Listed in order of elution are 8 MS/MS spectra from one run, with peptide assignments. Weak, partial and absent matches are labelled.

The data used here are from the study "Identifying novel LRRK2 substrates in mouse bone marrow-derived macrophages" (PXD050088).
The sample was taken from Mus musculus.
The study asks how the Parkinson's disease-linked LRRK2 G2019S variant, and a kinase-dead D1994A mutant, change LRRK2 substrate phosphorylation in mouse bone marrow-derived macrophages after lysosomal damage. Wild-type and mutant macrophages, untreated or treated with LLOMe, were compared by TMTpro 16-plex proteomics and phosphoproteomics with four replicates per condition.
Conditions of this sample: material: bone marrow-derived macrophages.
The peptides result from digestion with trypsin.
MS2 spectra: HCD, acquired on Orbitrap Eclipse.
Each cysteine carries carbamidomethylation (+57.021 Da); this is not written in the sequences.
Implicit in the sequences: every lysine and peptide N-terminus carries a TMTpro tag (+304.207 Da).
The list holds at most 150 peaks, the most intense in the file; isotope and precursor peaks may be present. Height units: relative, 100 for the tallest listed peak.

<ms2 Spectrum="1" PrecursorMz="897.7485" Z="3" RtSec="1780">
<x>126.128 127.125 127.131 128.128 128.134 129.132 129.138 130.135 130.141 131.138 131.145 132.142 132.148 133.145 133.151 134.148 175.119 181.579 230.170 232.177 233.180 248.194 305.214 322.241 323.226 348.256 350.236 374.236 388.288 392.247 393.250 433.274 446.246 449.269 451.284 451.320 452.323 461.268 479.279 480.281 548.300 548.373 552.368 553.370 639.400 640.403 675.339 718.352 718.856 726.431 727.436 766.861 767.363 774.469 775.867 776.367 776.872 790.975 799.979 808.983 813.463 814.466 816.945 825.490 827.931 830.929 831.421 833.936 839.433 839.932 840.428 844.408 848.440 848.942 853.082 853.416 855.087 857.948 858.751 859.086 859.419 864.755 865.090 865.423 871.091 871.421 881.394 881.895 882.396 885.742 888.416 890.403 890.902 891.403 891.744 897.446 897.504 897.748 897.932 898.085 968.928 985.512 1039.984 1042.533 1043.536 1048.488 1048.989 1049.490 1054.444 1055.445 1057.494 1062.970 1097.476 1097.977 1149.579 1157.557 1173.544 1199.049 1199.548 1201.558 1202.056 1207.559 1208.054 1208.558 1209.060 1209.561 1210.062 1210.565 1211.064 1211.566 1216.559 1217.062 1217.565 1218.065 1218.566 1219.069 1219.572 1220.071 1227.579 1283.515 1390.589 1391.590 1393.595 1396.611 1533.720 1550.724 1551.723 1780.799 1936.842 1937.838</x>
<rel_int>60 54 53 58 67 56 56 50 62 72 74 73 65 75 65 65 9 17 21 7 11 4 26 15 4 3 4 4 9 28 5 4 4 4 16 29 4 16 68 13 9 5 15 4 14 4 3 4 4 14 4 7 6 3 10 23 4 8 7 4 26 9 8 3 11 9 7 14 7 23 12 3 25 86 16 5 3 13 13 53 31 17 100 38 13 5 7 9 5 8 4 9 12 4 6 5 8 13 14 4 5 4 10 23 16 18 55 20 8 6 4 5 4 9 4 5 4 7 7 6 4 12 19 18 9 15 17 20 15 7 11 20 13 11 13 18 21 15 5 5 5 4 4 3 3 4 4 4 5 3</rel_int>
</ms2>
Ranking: {"SYCCEHDLRADS[Phospho]SSSTK": 0.80, "SY[Phospho]CCEHDLRADSSSSTK": 0.05, "something else": 0.15}
Too few site-determining ions to place the modification firmly.
Annotated peaks, taking the likeliest candidate: 451.320 = y1 +K; 552.368 = y2 +T; 639.400 = y3 +S; 726.431 = y4 +S; 813.463 = y5 +S; 718.352 = y10++; 1550.724 = y11 +D; 775.867 = y11++; 844.408 = y12++ +H; 392.247 = b1 +S; 1533.720 = y11-NH3; 766.861 = y11-H2O++; 305.214 = cleaved tag; 126.128 = tag reporter; 127.125 = tag reporter; 127.131 = tag reporter; 128.128 = tag reporter; 128.134 = tag reporter; 129.132 = tag reporter; 129.138 = tag reporter; 130.135 = tag reporter; 130.141 = tag reporter; 131.138 = tag reporter; 131.145 = tag reporter; 132.142 = tag reporter; 132.148 = tag reporter; 133.145 = tag reporter; 133.151 = tag reporter; 134.148 = tag reporter; 393.250 = b1 isotope; 452.323 = y1 isotope; 553.370 = y2 isotope; 640.403 = y3 isotope; 718.856 = y10++ isotope; 727.436 = y4 isotope; 767.363 = y11-H2O++ isotope; 814.466 = y5 isotope; 1551.723 = y11 isotope

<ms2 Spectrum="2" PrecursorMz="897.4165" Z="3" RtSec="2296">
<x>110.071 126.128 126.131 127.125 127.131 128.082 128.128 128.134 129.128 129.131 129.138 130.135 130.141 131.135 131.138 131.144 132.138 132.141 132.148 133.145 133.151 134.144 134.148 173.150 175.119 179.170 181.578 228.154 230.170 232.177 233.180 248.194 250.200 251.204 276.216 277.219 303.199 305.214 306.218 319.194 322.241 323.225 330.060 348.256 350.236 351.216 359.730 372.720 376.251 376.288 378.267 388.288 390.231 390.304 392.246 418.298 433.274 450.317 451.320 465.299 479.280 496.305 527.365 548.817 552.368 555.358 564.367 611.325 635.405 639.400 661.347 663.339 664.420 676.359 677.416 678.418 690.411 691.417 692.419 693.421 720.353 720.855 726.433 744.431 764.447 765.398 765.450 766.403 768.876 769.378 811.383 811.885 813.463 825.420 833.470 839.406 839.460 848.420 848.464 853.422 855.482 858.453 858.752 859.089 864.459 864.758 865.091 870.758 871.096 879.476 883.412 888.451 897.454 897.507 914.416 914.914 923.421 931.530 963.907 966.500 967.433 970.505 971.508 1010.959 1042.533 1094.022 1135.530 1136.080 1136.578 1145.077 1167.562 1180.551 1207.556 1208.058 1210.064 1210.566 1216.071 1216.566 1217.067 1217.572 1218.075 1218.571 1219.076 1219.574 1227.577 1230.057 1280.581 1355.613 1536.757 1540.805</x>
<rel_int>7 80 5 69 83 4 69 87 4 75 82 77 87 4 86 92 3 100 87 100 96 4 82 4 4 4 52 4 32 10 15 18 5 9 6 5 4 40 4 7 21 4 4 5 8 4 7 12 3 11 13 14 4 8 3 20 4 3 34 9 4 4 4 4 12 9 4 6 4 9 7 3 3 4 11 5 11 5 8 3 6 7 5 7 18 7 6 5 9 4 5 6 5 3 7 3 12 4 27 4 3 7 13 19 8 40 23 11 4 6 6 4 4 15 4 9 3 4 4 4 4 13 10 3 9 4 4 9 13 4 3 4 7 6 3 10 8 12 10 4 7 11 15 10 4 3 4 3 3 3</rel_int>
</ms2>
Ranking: {"LHHYDERS[Phospho]DGESDSPEK at M+1": 0.98}
Formula: C98[13C]14H172N27[15N]4O43P
Backbone bonds with an ion: 10 of 16
Annotated peaks: 451.320 = y1 +K; 677.416 = y3 +PE; 764.447 = y4 +S; 879.476 = y5 +D; 966.500 = y6 +S; 418.298 = b1 +L; 555.358 = b2 +H; 692.419 = b3 +H; 855.482 = b4 +Y; 970.505 = b5 +D; 811.383 = y12-H3PO4++; 720.353 = b9-H3PO4++; 914.416 = b13-H3PO4++; 390.304 = a1; 527.365 = a2; 664.420 = a3; 110.071 = H immonium; 305.214 = cleaved tag; 126.128 = tag reporter; 126.131 = tag reporter; 127.125 = tag reporter; 127.131 = tag reporter; 128.128 = tag reporter; 128.134 = tag reporter; 129.128 = tag reporter; 129.131 = tag reporter; 129.138 = tag reporter; 130.135 = tag reporter; 130.141 = tag reporter; 131.135 = tag reporter; 131.138 = tag reporter; 131.144 = tag reporter; 132.138 = tag reporter; 132.141 = tag reporter; 132.148 = tag reporter; 133.145 = tag reporter; 133.151 = tag reporter; 134.144 = tag reporter; 134.148 = tag reporter; 306.218 = cleaved tag isotope; 678.418 = y3 isotope; 693.421 = b3 isotope; 720.855 = b9-H3PO4++ isotope; 765.450 = y4 isotope; 811.885 = y12-H3PO4++ isotope; 914.914 = b13-H3PO4++ isotope; 971.508 = b5 isotope

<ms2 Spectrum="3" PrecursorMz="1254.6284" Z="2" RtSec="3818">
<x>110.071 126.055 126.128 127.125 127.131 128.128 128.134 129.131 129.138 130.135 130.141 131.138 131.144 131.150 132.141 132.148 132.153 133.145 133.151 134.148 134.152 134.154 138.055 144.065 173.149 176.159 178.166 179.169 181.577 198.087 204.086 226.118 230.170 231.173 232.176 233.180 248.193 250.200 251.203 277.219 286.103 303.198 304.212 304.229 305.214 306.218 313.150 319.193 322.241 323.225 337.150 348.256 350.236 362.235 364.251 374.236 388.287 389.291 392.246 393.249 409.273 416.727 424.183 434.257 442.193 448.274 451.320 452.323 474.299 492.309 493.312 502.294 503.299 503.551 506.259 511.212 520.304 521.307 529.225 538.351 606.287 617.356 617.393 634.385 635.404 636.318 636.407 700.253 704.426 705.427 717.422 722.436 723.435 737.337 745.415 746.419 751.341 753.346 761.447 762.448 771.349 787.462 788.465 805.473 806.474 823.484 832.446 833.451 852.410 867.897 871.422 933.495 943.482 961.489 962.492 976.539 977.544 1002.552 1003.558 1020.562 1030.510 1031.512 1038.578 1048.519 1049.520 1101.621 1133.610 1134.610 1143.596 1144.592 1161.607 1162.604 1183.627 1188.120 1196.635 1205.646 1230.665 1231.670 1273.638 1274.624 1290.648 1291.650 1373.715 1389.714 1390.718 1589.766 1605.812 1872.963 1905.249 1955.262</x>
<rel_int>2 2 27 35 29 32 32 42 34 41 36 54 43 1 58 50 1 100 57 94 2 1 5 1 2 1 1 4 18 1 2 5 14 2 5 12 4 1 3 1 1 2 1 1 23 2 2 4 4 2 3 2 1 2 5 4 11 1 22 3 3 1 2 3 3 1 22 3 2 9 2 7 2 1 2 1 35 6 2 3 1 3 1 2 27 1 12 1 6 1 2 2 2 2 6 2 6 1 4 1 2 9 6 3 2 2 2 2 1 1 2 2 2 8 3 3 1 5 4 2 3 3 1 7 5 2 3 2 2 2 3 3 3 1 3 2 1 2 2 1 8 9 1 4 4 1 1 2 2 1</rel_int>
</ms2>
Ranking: {"SQPQSESIEVS[Phospho]QTSPSK at M+1": 0.85, "SQPQSESIEVSQTS[Phospho]PSK at M+1": 0.10}
Too few site-determining ions to place the modification firmly.
Formula: C90[13C]14H174N23[15N]4O41P
Backbone bonds with an ion: 15 of 16
Annotated peaks, taking the likeliest candidate: 451.320 = y1 +K; 538.351 = y2 +S; 635.404 = y3 +P; 722.436 = y4 +S; 823.484 = y5 +T; 392.246 = b1 +S; 520.304 = b2 +Q; 617.356 = b3 +P; 745.415 = b4 +Q; 832.446 = b5 +S; 961.489 = b6 +E; 1048.519 = b7 +S; 1161.607 = b8 +I; 1290.648 = b9 +E; 1389.714 = b10 +V; 617.393 = y3-H2O; 704.426 = y4-H2O; 805.473 = y5-H2O; 1020.562 = y7-H3PO4; 502.294 = b2-H2O; 943.482 = b6-H2O; 1030.510 = b7-H2O; 1143.596 = b8-H2O; 364.251 = a1; 492.309 = a2; 717.422 = a4; 933.495 = a6; 1133.610 = a8; 226.118 = int(QP); 313.150 = int(PQS); 442.193 = int(PQSE); 529.225 = int(PQSES); 305.214 = cleaved tag; 126.128 = tag reporter; 127.125 = tag reporter; 127.131 = tag reporter; 128.128 = tag reporter; 128.134 = tag reporter; 129.131 = tag reporter; 129.138 = tag reporter; 130.135 = tag reporter; 130.141 = tag reporter; 131.138 = tag reporter; 131.144 = tag reporter; 131.150 = tag reporter; 132.141 = tag reporter; 132.148 = tag reporter; 132.153 = tag reporter; 133.145 = tag reporter; 133.151 = tag reporter; 134.148 = tag reporter; 134.152 = tag reporter; 134.154 = tag reporter; 306.218 = cleaved tag isotope; 393.249 = b1 isotope; 452.323 = y1 isotope; 493.312 = a2 isotope; 503.299 = b2-H2O isotope; 521.307 = b2 isotope; 636.407 = y3 isotope; 705.427 = y4-H2O isotope; 723.435 = y4 isotope; 746.419 = b4 isotope; 806.474 = y5-H2O isotope; 833.451 = b5 isotope; 962.492 = b6 isotope; 1031.512 = b7-H2O isotope; 1049.520 = b7 isotope; 1134.610 = a8 isotope; 1144.592 = b8-H2O isotope; 1162.604 = b8 isotope; 1291.650 = b9 isotope; 1390.718 = b10 isotope

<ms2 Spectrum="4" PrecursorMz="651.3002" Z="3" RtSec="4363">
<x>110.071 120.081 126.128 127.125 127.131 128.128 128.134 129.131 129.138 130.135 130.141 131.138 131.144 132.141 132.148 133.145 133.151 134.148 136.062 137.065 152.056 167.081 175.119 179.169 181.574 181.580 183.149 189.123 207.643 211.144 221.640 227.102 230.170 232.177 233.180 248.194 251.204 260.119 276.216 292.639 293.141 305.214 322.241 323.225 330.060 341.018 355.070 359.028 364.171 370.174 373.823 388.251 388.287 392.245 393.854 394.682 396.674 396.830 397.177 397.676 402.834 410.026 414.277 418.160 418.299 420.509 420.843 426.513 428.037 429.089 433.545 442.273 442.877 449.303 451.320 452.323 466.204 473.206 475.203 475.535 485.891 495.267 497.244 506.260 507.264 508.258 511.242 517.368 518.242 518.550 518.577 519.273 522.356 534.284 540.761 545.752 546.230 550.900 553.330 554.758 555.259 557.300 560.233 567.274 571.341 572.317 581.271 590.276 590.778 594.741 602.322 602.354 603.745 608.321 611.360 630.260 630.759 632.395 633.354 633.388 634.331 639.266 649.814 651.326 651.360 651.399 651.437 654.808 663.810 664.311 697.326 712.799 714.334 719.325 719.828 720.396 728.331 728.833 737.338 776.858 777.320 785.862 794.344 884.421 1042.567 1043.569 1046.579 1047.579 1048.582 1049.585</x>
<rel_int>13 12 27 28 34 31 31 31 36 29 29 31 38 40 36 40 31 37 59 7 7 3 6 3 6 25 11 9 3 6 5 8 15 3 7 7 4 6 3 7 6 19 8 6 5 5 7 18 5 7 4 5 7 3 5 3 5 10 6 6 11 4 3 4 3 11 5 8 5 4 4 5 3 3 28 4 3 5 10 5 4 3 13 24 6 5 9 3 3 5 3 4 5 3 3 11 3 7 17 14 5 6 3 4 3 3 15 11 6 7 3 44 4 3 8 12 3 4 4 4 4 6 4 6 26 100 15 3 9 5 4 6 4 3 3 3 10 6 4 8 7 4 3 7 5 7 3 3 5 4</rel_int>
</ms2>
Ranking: {"HDS[Phospho]GGSGHSAFEPLVA": 0.50, "HDSGGS[Phospho]GHSAFEPLVA": 0.45}
Too few site-determining ions to place the modification firmly.
Annotated peaks, taking the likeliest candidate: 189.123 = y2 +VA; 442.273 = b1 +H; 221.640 = b1++; 557.300 = b2 +D; 560.233 = b8++; 603.745 = b9++ +S; 639.266 = b10++ +A; 712.799 = b11++ +F; 777.320 = b12++ +E; 884.421 = b7-H3PO4; 511.242 = b8-H3PO4++; 554.758 = b9-H3PO4++; 594.741 = b9-H2O++; 590.276 = b10-H3PO4++; 630.260 = b10-H2O++; 663.810 = b11-H3PO4++; 728.331 = b12-H3PO4++; 776.858 = b13-H3PO4++; 414.277 = a1; 110.071 = H immonium; 120.081 = F immonium; 305.214 = cleaved tag; 126.128 = tag reporter; 127.125 = tag reporter; 127.131 = tag reporter; 128.128 = tag reporter; 128.134 = tag reporter; 129.131 = tag reporter; 129.138 = tag reporter; 130.135 = tag reporter; 130.141 = tag reporter; 131.138 = tag reporter; 131.144 = tag reporter; 132.141 = tag reporter; 132.148 = tag reporter; 133.145 = tag reporter; 133.151 = tag reporter; 134.148 = tag reporter; 555.259 = b9-H3PO4++ isotope; 590.778 = b10-H3PO4++ isotope; 630.759 = b10-H2O++ isotope; 664.311 = b11-H3PO4++ isotope; 728.833 = b12-H3PO4++ isotope

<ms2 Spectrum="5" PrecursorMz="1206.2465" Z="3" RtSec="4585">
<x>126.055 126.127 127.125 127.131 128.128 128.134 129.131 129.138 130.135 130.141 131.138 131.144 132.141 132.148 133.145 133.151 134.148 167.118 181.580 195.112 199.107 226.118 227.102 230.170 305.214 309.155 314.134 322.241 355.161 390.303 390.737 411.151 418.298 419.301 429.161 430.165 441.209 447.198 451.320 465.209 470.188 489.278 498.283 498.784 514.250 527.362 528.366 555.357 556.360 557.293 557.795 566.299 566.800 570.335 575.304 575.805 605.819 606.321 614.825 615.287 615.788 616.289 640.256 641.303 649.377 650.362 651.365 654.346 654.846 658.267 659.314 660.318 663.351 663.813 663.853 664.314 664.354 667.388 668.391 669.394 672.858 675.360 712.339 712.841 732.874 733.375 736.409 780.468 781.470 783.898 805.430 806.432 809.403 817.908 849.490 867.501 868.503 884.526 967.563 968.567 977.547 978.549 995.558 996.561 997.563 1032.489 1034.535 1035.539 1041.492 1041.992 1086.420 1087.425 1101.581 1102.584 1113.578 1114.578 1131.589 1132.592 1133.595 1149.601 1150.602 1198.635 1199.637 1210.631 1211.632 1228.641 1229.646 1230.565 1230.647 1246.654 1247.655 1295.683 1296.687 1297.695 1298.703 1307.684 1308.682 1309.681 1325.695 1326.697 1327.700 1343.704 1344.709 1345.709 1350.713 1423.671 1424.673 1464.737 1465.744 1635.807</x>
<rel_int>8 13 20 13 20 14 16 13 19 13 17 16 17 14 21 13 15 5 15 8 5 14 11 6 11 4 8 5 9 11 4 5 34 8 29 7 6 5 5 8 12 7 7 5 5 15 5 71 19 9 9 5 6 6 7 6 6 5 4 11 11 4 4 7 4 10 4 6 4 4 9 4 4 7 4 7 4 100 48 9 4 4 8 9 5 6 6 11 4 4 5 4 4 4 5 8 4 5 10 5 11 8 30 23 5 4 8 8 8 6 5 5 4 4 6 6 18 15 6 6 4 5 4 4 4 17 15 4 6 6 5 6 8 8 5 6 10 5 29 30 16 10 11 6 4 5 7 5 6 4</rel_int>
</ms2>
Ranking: {"IHPQSQPQEDTSPESDIPPPPNSS[Phospho]PPGRLQ": 0.98}
Formula: C146[13C]7H240N41[15N]2O56P
Mass error: +0.3 ppm
Backbone bonds with an ion: 12 of 29
Annotated peaks: 570.335 = y5; 667.388 = y6 +P; 615.287 = y11++; 663.813 = y12++ +P; 1423.671 = y13 +P; 712.339 = y13++; 418.298 = b1 +I; 555.357 = b2 +H; 780.468 = b4 +PQ; 390.737 = b4++; 867.501 = b5 +S; 995.558 = b6 +Q; 498.283 = b6++; 675.360 = b9++ +PQE; 1464.737 = b10 +D; 732.874 = b10++; 650.362 = y6-NH3; 736.409 = y7-H3PO4; 1034.535 = y10-H3PO4; 1131.589 = y11-H3PO4; 566.299 = y11-H3PO4++; 1228.641 = y12-H3PO4; 614.825 = y12-H3PO4++; 1325.695 = y13-H3PO4; 663.351 = y13-H3PO4++; 849.490 = b5-H2O; 977.547 = b6-H2O; 489.278 = b6-H2O++; 817.908 = b12-H2O++; 390.303 = a1; 527.362 = a2; 967.563 = a6; 167.118 = int(PP-CO); 195.112 = int(PP); 199.107 = int(PE-CO); 226.118 = int(PQ); 227.102 = int(PE); 309.155 = int(PPN); 314.134 = int(SPE); 355.161 = int(PQE); 429.161 = int(PESD); 441.209 = int(PQSQ); 470.188 = int(PQED); 658.267 = int(PQEDTS); 305.214 = cleaved tag; 126.127 = tag reporter; 127.125 = tag reporter; 127.131 = tag reporter; 128.128 = tag reporter; 128.134 = tag reporter; 129.131 = tag reporter; 129.138 = tag reporter; 130.135 = tag reporter; 130.141 = tag reporter; 131.138 = tag reporter; 131.144 = tag reporter; 132.141 = tag reporter; 132.148 = tag reporter; 133.145 = tag reporter; 133.151 = tag reporter; 134.148 = tag reporter; 419.301 = b1 isotope; 430.165 = int(PESD) isotope; 498.784 = b6++ isotope; 528.366 = a2 isotope; 556.360 = b2 isotope; 566.800 = y11-H3PO4++ isotope; 615.788 = y11++ isotope; 616.289 = y11++ 2nd isotope; 651.365 = y6-NH3 isotope; 663.853 = y13-H3PO4++ isotope; 664.314 = y12++ isotope; 664.354 = y13-H3PO4++ 2nd isotope; 668.391 = y6 isotope; 669.394 = y6 2nd isotope; 712.841 = y13++ isotope; 733.375 = b10++ isotope; 781.470 = b4 isotope; 868.503 = b5 isotope; 968.567 = a6 isotope; 978.549 = b6-H2O isotope; 996.561 = b6 isotope; 997.563 = b6 2nd isotope; 1035.539 = y10-H3PO4 isotope; 1132.592 = y11-H3PO4 isotope; 1133.595 = y11-H3PO4 2nd isotope; 1229.646 = y12-H3PO4 isotope; 1230.647 = y12-H3PO4 2nd isotope; 1326.697 = y13-H3PO4 isotope; 1327.700 = y13-H3PO4 2nd isotope; 1424.673 = y13 isotope; 1465.744 = b10 isotope

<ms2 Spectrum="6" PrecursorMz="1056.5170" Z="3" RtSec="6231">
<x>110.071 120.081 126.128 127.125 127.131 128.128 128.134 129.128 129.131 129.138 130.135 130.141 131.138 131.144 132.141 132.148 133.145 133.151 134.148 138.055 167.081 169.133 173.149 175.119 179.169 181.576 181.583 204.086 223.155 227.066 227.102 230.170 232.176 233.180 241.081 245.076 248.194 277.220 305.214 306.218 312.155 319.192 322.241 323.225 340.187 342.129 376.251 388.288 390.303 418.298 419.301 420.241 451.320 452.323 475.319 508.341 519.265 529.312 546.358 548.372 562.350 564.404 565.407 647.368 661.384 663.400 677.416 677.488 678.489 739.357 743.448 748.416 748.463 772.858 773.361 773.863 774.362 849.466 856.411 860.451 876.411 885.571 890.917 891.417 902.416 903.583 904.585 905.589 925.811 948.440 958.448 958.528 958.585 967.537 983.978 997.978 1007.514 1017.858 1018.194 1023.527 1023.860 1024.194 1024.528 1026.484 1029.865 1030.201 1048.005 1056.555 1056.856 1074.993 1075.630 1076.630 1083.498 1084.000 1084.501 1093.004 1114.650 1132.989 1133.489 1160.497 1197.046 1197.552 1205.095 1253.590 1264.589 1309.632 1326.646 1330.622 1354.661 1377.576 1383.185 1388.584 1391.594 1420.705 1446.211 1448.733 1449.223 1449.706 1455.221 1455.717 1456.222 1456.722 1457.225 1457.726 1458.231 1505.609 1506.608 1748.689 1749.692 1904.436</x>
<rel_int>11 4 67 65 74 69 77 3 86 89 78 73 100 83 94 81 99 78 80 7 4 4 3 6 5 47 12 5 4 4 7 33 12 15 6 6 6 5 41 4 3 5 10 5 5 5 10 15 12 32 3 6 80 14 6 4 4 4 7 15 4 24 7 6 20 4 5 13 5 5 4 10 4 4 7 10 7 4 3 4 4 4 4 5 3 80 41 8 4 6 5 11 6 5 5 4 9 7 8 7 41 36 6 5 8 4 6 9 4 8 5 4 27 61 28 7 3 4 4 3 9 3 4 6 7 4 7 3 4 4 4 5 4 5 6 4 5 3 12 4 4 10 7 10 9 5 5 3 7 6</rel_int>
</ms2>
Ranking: {"LGADESEEEGRS[Phospho]FSNVGDPEIIK at M+1": 0.45, "LGADESEEEGRSFS[Phospho]N[Deamidated]VGDPEIIK": 0.40, "LGADES[Phospho]EEEGRSFSNVGDPEIIK at M+1": 0.05, "LGADESEEEGRSFS[Phospho]NVGDPEIIK at M+1": 0.05}
Annotated peaks, taking the likeliest candidate: 451.320 = y1 +K; 564.404 = y2 +I; 677.488 = y3 +I; 903.583 = y5 +PE; 1075.630 = y7 +GD; 1253.590 = y19++; 418.298 = b1 +L; 475.319 = b2 +G; 546.358 = b3 +A; 661.384 = b4 +D; 1264.589 = b9; 739.357 = b11++ +GR; 885.571 = y5-H2O; 529.312 = y7-H2O++; 773.863 = b12-H3PO4++; 890.917 = b14-H3PO4++; 1083.498 = b18-H3PO4++; 1309.632 = b22-H3PO4++; 390.303 = a1; 1023.527 = precursor-H3PO4+++; 340.187 = int(PEI); 342.129 = int(DPE); 120.081 = F immonium; 305.214 = cleaved tag; 126.128 = tag reporter; 127.125 = tag reporter; 127.131 = tag reporter; 128.128 = tag reporter; 128.134 = tag reporter; 129.128 = tag reporter; 129.131 = tag reporter; 129.138 = tag reporter; 130.135 = tag reporter; 130.141 = tag reporter; 131.138 = tag reporter; 131.144 = tag reporter; 132.141 = tag reporter; 132.148 = tag reporter; 133.145 = tag reporter; 133.151 = tag reporter; 134.148 = tag reporter; 306.218 = cleaved tag isotope; 419.301 = b1 isotope; 452.323 = y1 isotope; 565.407 = y2 isotope; 678.489 = y3 isotope; 774.362 = b12-H3PO4++ isotope; 891.417 = b14-H3PO4++ isotope; 904.585 = y5 isotope; 905.589 = y5 2nd isotope; 1023.860 = precursor-H3PO4+++ isotope; 1024.194 = precursor-H3PO4+++ 2nd isotope; 1024.528 = precursor-H3PO4+++ 3rd isotope; 1076.630 = y7 isotope; 1084.000 = b18-H3PO4++ isotope; 1084.501 = b18-H3PO4++ 2nd isotope

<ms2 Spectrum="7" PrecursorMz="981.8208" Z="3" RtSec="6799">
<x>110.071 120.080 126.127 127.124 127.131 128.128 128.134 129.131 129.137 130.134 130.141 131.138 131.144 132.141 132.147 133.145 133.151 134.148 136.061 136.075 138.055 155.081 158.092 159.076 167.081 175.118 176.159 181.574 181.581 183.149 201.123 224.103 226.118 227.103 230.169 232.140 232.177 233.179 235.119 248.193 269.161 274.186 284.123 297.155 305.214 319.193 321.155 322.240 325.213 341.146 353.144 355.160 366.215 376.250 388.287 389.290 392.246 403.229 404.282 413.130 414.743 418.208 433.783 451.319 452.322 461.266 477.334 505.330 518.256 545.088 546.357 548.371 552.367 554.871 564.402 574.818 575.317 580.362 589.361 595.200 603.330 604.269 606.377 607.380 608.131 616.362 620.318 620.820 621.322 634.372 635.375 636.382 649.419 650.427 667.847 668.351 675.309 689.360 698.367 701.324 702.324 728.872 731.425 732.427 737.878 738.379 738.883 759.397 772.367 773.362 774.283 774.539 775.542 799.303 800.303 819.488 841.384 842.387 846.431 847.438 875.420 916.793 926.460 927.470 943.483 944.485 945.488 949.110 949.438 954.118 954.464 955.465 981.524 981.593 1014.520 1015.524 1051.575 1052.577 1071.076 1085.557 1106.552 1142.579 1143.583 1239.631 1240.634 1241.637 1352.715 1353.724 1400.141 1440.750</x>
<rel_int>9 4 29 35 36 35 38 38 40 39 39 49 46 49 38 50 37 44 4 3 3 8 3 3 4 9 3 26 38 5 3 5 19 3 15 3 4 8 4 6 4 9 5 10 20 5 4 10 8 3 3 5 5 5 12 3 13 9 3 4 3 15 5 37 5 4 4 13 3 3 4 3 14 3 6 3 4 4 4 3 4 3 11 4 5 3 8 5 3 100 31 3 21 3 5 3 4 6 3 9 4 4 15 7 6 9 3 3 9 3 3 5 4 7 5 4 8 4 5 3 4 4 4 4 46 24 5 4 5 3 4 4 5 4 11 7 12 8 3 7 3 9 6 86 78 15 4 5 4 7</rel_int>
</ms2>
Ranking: {"SLEPPPGS[Phospho]PGEASLPGAAPSLQDEVR at M+1": 0.99}
Formula: C118[13C]7H202N31[15N]2O46P
Backbone bonds with an ion: 16 of 25
Annotated peaks: 175.118 = y1 +R; 274.186 = y2 +V; 403.229 = y3 +E; 518.256 = y4 +D; 759.397 = y6 +LQ; 846.431 = y7 +S; 943.483 = y8 +P; 1014.520 = y9 +A; 1085.557 = y10 +A; 1142.579 = y11 +G; 1239.631 = y12 +P; 620.318 = y12++; 1352.715 = y13 +L; 392.246 = b1 +S; 505.330 = b2 +L; 634.372 = b3 +E; 731.425 = b4 +P; 158.092 = y1-NH3; 926.460 = y8-NH3; 616.362 = b3-H2O; 1051.575 = b8-H3PO4; 477.334 = a2; 606.377 = a3; 155.081 = int(PG); 159.076 = int(AS); 201.123 = int(SL); 226.118 = int(PGA); 227.103 = int(EP); 284.123 = int(PGE); 297.155 = int(PGAA); 355.160 = int(PGEA); 305.214 = cleaved tag; 126.127 = tag reporter; 127.124 = tag reporter; 127.131 = tag reporter; 128.128 = tag reporter; 128.134 = tag reporter; 129.131 = tag reporter; 129.137 = tag reporter; 130.134 = tag reporter; 130.141 = tag reporter; 131.138 = tag reporter; 131.144 = tag reporter; 132.141 = tag reporter; 132.147 = tag reporter; 133.145 = tag reporter; 133.151 = tag reporter; 134.148 = tag reporter; 607.380 = a3 isotope; 620.820 = y12++ isotope; 621.322 = y12++ 2nd isotope; 635.375 = b3 isotope; 636.382 = b3 2nd isotope; 732.427 = b4 isotope; 847.438 = y7 isotope; 927.470 = y8-NH3 isotope; 944.485 = y8 isotope; 945.488 = y8 2nd isotope; 1015.524 = y9 isotope; 1052.577 = b8-H3PO4 isotope; 1143.583 = y11 isotope; 1240.634 = y12 isotope; 1241.637 = y12 2nd isotope; 1353.724 = y13 isotope

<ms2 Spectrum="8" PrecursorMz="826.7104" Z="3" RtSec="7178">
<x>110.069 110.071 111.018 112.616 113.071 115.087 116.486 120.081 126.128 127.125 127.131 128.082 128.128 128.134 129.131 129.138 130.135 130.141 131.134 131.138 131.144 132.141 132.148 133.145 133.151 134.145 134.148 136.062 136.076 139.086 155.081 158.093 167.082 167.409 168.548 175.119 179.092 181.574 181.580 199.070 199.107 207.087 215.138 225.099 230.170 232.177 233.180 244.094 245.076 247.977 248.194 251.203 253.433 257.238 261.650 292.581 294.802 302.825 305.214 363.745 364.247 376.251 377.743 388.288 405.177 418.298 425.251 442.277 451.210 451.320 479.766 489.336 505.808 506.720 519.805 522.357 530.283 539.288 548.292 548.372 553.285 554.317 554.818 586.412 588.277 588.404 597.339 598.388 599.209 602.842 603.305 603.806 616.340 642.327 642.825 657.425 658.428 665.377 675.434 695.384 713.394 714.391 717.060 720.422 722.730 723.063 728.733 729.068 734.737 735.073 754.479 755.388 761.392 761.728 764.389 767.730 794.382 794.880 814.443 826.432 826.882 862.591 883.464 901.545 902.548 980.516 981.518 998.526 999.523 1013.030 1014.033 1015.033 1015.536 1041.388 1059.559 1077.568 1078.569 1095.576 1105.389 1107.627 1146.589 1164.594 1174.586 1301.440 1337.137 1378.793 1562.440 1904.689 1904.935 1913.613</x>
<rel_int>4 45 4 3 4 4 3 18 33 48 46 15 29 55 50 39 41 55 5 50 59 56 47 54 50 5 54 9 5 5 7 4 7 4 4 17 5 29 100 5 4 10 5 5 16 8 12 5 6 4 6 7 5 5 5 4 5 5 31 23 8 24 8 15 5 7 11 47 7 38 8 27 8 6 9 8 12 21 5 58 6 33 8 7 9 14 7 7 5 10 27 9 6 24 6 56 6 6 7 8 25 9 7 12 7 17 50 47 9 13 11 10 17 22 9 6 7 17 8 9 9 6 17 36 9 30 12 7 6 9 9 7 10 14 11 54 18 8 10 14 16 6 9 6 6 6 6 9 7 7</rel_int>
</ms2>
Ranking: no peptide assigned